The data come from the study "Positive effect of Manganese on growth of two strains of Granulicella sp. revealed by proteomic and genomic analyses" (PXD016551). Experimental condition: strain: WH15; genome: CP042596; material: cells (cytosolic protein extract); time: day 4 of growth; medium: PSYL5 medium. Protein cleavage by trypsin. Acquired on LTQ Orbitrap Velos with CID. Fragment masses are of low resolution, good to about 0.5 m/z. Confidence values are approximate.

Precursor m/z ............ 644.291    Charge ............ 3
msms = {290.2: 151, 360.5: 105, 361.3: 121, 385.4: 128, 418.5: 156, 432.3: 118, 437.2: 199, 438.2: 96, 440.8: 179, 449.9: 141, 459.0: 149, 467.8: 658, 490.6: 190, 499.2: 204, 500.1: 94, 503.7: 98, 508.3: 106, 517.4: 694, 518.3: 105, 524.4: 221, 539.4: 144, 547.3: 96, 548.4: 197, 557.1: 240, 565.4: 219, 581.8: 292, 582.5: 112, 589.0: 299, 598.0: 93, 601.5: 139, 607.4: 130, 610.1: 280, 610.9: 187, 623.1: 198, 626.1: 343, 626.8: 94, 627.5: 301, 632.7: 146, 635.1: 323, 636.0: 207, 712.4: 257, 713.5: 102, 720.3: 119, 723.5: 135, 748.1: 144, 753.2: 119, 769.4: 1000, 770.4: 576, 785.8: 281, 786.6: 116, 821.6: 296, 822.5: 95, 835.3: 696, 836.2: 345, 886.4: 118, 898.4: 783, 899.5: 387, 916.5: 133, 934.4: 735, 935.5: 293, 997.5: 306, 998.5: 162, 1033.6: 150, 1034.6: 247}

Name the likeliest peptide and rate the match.
1. TM(+15.99)ETQLDVVEGM(+15.99)QFDR (prob. 99%)

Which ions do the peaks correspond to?
y2+	290.2
y6++	385.4
y3+	437.2
y7++	449.9
b8++	467.8
y8++	499.2
b9++	517.4
y4-H2O+	547.3
y4+	565.4
b10++	581.8
y5+	712.4
y5+ 13C	713.5
b6+	720.3
b13++	748.1
y6+	769.4
y6+ 13C	770.4
b14++	821.6
b7+	835.3
b7+ 13C	836.2
y7+	898.4
y7+ 13C	899.5
b8-H2O+	916.5
b8+	934.4
b8+ 13C	935.5
y8+	997.5
y8+ 13C	998.5
b9+	1033.6

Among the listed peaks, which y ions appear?
y2, y3, y4, y5, y6, y7 and y8.

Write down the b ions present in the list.
b6, b7, b8, b9, b10, b13 and b14.

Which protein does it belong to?
Chaperonin GroEL (groEL, A0A7W8E5M3, Granulicella aggregans), residues 191 to 206; number of other genes with the same peptide: 1.

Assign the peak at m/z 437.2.
For m/z 437.2, the assignment is y3+: the last 3 residues (FDR), charge 1+.